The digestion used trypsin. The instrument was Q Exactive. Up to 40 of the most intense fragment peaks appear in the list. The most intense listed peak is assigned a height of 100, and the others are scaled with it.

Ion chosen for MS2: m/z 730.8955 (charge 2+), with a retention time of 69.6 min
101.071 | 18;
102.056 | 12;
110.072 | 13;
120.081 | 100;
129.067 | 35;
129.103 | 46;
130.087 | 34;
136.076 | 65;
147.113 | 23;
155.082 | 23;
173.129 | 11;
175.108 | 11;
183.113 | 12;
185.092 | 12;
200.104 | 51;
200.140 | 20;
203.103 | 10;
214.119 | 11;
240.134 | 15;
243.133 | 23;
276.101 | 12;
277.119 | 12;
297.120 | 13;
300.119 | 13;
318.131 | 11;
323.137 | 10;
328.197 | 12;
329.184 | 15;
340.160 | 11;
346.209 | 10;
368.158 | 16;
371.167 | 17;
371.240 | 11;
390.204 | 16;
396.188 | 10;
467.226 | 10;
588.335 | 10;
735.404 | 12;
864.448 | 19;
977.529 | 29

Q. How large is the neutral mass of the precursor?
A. The calculation (m/z − 1.00728) × 2 returns 1459.776 Da.

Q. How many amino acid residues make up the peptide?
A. 14 residues.

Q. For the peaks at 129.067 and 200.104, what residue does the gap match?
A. The residue mass of alanine (A) is 71.037, which matches the gap of 71.037.

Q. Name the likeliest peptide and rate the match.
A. GAAANVIEFLEQAK (secure)

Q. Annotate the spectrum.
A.
m/z 101.071: a2
m/z 102.056: imm E
m/z 120.081: imm F
m/z 129.067: b2
m/z 129.103: y1-18
m/z 130.087: y1-17
m/z 147.113: y1
m/z 200.104: b3
m/z 200.140: y2-18
m/z 214.119: NV internal
m/z 243.133: IE internal
m/z 277.119: EF internal
m/z 328.197: y3-18
m/z 329.184: y3-17
m/z 346.209: y3
m/z 368.158: b5-17
m/z 390.204: IEF internal
m/z 467.226: b6-17
m/z 588.335: y5
m/z 735.404: y6
m/z 864.448: y7
m/z 977.529: y8

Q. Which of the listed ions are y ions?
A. y1, y3, y5, y6, y7 and y8.

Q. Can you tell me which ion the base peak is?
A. For m/z 120.081, the assignment is imm F: the immonium ion of phenylalanine.

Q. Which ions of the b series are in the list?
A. b2 and b3.

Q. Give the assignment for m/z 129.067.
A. Ion: b2. m/z: 129.067. Corresponds to the first 2 residues (GA), charge 1+.